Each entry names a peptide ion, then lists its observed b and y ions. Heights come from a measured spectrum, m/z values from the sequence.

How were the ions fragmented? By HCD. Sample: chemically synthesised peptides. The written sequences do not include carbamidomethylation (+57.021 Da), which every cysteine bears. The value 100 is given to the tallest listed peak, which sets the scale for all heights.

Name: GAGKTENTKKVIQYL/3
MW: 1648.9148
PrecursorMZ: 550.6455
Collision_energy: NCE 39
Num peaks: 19
129.066 80 b2
132.102 100 y1
186.087 7 b3
295.165 98 y2
314.182 23 b4
415.230 27 b5
423.224 3 y3
508.280 23 b10²⁺
544.273 19 b6
557.814 31 b11²⁺
614.356 25 b12²⁺
658.315 15 b7
678.386 7 b13²⁺
759.363 20 b8
763.471 3 y6
887.458 19 b9
1015.553 5 b10
1114.621 3 b11
1227.706 3 b12

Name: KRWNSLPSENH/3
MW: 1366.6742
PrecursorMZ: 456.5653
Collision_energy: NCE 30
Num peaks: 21
156.077 20 y1
236.145 1 b3²⁺
270.120 15 y2
285.203 2 b2
292.127 66 y5²⁺
293.166 3 b4²⁺
336.682 12 b5²⁺
348.669 2 y6²⁺
393.224 25 b6²⁺
399.162 6 y3
441.751 1 b7²⁺
471.283 2 b3
486.194 18 y4
549.788 1 b9²⁺
583.247 100 y5
585.326 5 b4
606.810 1 b10²⁺
620.297 1 y10²⁺
672.358 9 b5
696.331 1 y6
785.442 12 b6

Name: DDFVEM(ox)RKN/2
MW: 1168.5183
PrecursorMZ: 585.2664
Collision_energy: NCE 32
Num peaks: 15
133.061 93 y1
231.061 58 b2
261.156 9 y2
347.171 6 y5²⁺
378.130 100 b3
396.705 31 y6²⁺
417.257 18 y3
470.239 82 y7²⁺
477.198 12 b4
519.240 15 b8²⁺
527.753 21 y8²⁺
564.292 31 y4
693.335 97 y5
792.403 48 y6
939.472 16 y7